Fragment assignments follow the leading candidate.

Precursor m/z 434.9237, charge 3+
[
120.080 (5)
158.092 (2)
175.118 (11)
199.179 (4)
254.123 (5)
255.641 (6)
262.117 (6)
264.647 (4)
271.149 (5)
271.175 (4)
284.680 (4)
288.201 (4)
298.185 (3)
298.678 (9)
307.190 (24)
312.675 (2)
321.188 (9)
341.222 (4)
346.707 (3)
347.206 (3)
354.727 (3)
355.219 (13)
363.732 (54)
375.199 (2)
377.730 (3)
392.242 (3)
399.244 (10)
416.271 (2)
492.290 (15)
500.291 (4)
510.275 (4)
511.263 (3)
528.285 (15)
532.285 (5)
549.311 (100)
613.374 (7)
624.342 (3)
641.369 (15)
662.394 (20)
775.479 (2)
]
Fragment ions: 175.118 (y1 +R) | 288.201 (y2 +L) | 492.290 (y4 +GF) | 549.311 (y5 +G) | 662.394 (y6 +L) | 775.479 (y7 +L) | 271.149 (b2 +NR) | 399.244 (b3 +K) | 528.285 (b4 +E) | 264.647 (b4^2) | 641.369 (b5 +L) | 321.188 (b5^2) | 377.730 (b6^2 +L) | 158.092 (y1-NH3) | 271.175 (y2-NH3) | 532.285 (y5-NH3) | 254.123 (b2-NH3) | 510.275 (b4-H2O) | 511.263 (b4-NH3) | 255.641 (b4-H2O^2) | 624.342 (b5-NH3) | 312.675 (b5-NH3^2) | 500.291 (a4) | 613.374 (a5) | 262.117 (internal GGF) | 375.199 (internal LGGF) | 120.080 (immonium F)
Peptide candidates:
1. NRKELLGGFLR | confident
Precursor mass error: -5.8 ppm
Matched intensity: 68%
Cleavages seen: 8 of 10
Neutral mass: 1301.749 Da
Stretches of unproven order: N1-R2, G8-F9

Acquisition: Sample from Homo sapiens. Peptides were produced with trypsin as the protease. The technique used to fragment the peptides was HCD.